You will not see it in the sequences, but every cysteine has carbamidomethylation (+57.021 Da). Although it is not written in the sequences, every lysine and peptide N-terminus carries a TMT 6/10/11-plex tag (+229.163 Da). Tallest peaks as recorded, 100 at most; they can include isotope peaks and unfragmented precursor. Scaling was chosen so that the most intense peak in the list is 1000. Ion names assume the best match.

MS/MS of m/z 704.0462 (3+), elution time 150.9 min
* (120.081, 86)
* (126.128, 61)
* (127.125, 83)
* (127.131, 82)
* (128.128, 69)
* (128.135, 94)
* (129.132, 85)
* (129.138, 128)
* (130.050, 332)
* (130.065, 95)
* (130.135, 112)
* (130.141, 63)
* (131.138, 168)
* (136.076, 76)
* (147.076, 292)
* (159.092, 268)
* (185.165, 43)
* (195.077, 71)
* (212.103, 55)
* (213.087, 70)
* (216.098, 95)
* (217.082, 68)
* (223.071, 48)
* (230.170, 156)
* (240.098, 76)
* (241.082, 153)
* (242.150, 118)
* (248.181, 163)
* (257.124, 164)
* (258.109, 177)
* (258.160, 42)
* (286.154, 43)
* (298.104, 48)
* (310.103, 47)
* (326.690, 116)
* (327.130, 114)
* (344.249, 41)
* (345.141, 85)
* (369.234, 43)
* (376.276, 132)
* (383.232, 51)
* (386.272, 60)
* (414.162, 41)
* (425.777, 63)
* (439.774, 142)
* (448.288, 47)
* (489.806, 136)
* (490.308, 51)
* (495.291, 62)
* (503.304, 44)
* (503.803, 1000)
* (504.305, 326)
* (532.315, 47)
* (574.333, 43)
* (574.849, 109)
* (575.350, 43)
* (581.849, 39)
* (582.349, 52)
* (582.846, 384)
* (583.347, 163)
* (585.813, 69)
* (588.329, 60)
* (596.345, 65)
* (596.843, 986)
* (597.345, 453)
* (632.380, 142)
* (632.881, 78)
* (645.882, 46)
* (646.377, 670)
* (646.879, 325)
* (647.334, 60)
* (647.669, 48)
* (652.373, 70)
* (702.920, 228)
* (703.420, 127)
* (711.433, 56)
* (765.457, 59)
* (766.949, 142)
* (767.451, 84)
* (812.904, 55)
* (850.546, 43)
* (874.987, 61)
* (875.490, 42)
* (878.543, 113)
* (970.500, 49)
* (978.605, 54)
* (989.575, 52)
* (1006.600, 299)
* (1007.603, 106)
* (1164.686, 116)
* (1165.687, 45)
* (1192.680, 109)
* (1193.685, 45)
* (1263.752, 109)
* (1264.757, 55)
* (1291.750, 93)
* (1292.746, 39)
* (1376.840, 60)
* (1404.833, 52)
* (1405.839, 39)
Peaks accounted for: 147.076 (y1 +Q); 386.272 (b1 +R); 652.373 (b3 +HE); 326.690 (b3^2); 765.457 (b4 +I); 383.232 (b4^2); 878.543 (b5 +L); 439.774 (b5^2); 1006.600 (b6 +Q); 503.803 (b6^2); 1192.680 (b7 +W); 596.843 (b7^2); 1291.750 (b8 +V); 646.377 (b8^2); 1404.833 (b9 +L); 766.949 (b10^2 +Q); 874.987 (b12^2 +TD); 257.124 (y2-18); 258.109 (y2-17); 345.141 (y3-17); 989.575 (b6-17); 495.291 (b6-17^2); 588.329 (b7-17^2); 850.546 (a5); 978.605 (a6); 1164.686 (a7); 1263.752 (a8); 1376.840 (a9); 216.098 (int. SQ); 217.082 (int. TD); 242.150 (int. LQ); 258.160 (int. WV-28); 286.154 (int. WV); 159.092 (imm. W); 230.170 (cleaved tag); 126.128 (tag reporter); 127.125 (tag reporter); 127.131 (tag reporter); 128.128 (tag reporter); 128.135 (tag reporter); 129.132 (tag reporter); 129.138 (tag reporter); 130.135 (tag reporter); 130.141 (tag reporter); 131.138 (tag reporter); 504.305 (b6^2 13C); 597.345 (b7^2 13C); 646.879 (b8^2 13C); 767.451 (b10^2 13C); 875.490 (b12^2 13C); 1007.603 (b6 13C); 1165.687 (a7 13C); 1193.685 (b7 13C); 1264.757 (a8 13C); 1292.746 (b8 13C); 1405.839 (b9 13C)
Proposed peptide: RHEILQWVLQTDSQQ (99%)
Mods: only the fixed ones | Monoisotopic mass: 2109.1170 Da | Error: -0.1 ppm | From protein: Leucine-rich repeat-containing protein 59 (LRRC59, Q96AG4) | Residues the ladder does not order: H2-E3, T11-D12, S13-Q14

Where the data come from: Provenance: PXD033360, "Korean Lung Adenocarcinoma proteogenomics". Taxon: Homo sapiens. Recorded for this sample: material: lung tissue; clinical group: never-smoker lung adenocarcinoma without EGFR or ALK alteration; extract: tryptic peptides, high-pH reversed-phase fraction, global proteome; fraction: 7. Digest: trypsin. Fragmentation: HCD; instrument: Q Exactive.